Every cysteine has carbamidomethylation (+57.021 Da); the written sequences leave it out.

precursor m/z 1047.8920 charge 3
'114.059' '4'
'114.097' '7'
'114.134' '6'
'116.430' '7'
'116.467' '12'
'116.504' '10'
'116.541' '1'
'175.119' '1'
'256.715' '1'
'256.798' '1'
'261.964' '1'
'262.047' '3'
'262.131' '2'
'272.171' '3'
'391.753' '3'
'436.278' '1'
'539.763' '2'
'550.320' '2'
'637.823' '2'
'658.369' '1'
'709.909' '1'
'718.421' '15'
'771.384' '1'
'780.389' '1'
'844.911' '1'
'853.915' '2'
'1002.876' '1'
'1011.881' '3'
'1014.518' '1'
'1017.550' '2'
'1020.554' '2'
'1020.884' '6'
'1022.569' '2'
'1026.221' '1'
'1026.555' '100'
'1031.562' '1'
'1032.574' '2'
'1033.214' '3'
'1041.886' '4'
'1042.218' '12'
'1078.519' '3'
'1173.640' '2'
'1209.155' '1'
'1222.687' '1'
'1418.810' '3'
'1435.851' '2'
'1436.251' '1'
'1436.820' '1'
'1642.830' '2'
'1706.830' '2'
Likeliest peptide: VRAHNM[+15.9949]AGPGAPVTTTEPVTVQEILQRPR
Reliability: good, 90%
PTMs: oxidation on M6; Error: +0.9 ppm; Bond coverage: 8 of 28; Protein: Myosin-binding protein C, cardiac-type (MYBPC3, Q14896); Location: 944-972; Species: Homo sapiens; Neutral mass: 3140.654 Da
Ion assignments: 175.119 (y1+), 272.171 (y2+), 391.753 (y6++), 718.421 (y12++), 1032.574 (y18++), 1173.640 (y22++), 1209.155 (y23++), 1078.519 (b11+), 539.763 (b11++), 637.823 (b13++), 1706.830 (b17+), 853.915 (b17++), 1022.569 (y8-NH3+), 1222.687 (y10-NH3+), 1418.810 (y12-NH3+), 709.909 (y12-NH3++), 1014.518 (b11-CH4SO+), 780.389 (b16-H2O++), 1642.830 (b17-CH4SO+), 844.911 (b17-H2O++), 1026.555 (p-CH4SO+++), 1041.886 (p-H2O+++), 1042.218 (p-NH3+++)

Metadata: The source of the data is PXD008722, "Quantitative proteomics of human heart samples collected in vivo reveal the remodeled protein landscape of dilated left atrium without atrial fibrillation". The sample comes from Homo sapiens. Sample conditions: material: right atrium biopsy; clinical group: mitral valve regurgitation; fraction: 2. The sample was digested using trypsin. Instrument: Q Exactive; fragmentation: HCD.